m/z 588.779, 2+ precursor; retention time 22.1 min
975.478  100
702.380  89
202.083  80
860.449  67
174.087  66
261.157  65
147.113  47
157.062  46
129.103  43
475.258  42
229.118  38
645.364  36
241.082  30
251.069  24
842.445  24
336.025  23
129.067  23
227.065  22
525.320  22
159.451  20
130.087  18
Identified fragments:
129.10,y1-H2O
130.09,y1-NH3
147.11,y1
174.09,a2
202.08,b2
229.12,int(ID)
261.16,y2
475.26,y4
645.36,y6
702.38,y7
842.45,y9-H2O
860.45,y9
975.48,y10
Assignment: NSDGTGGIDVNK
Confidence: high
Mods: none
Formula: C46H77N15O21
Calculated monoisotopic mass: 1175.5418 Da
Bonds covered: 7 of 11
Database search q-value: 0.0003
Organism: Aspergillus oryzae
Neutral mass: 1175.543 Da
Order taken from the database: N1-S2, G4-T5, G7-I8, D9-V10

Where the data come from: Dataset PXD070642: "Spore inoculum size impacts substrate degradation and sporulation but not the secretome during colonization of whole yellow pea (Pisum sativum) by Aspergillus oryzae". Organisms in this study: Lathyrus oleraceus and Aspergillus oryzae RIB40. Aqueous extracts of colonized peas; SDC lysis, TCEP/CAA reduction-alkylation, Lys-C/trypsin digestion, C18 cleanup; nanoLC C18 85 min gradient, Orbitrap Exploris 480 DDA HCD, technical triplicates. Recorded for this sample: material: aqueous extract of colonized pea; time: 7 days; medium: whole yellow pea (solid-state fermentation). Digested with trypsin. Measurements were performed with Orbitrap Exploris 480 as the instrument.